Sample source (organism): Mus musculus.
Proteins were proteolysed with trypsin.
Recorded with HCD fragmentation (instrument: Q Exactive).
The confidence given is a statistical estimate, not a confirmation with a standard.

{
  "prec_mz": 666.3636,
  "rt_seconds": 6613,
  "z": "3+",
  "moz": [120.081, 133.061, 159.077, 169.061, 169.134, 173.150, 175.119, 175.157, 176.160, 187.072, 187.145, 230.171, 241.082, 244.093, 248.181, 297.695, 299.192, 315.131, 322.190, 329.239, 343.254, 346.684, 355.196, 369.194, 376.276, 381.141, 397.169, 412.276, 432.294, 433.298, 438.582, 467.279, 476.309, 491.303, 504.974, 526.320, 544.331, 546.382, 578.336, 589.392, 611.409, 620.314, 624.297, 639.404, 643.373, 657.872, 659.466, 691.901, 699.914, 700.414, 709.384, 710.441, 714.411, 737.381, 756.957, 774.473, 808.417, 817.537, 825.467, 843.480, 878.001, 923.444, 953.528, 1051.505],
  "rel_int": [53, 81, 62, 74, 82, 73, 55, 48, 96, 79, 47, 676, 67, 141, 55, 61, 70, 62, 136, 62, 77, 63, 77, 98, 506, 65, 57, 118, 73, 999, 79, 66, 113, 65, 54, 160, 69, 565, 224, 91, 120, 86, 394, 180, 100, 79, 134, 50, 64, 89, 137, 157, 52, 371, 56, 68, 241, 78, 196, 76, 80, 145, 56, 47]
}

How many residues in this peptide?
Residue count: 14.

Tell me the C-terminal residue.
K, that is, lysine.

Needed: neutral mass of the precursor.
It is 1996.069 Da, since (m/z − 1.00728) × 3 gives that value.

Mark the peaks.
376.276	y1 +K[TMT6plex]
433.298	y2 +G
546.382	y3 +L
659.466	y4 +L
817.537	y6 +GT
397.169	b1 +[TMT6plex]-S[Phospho]
624.297	b3 +LN
737.381	b4 +I
808.417	b5 +A
923.444	b6 +D
1051.505	b7 +Q
412.276	b2-H3PO4
526.320	b3-H3PO4
639.404	b4-H3PO4
710.441	b5-H3PO4
825.467	b6-H3PO4
953.528	b7-H3PO4
709.384	a4
159.077	internal-GT
187.072	internal-AD
244.093	internal-DQ
315.131	internal-ADQ
230.171	intact tag

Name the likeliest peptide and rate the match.
[TMT6plex]-S[Phospho]LNIADQEGTLLGK[TMT6plex] (secure)

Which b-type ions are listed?
b1, b3, b4, b5, b6 and b7.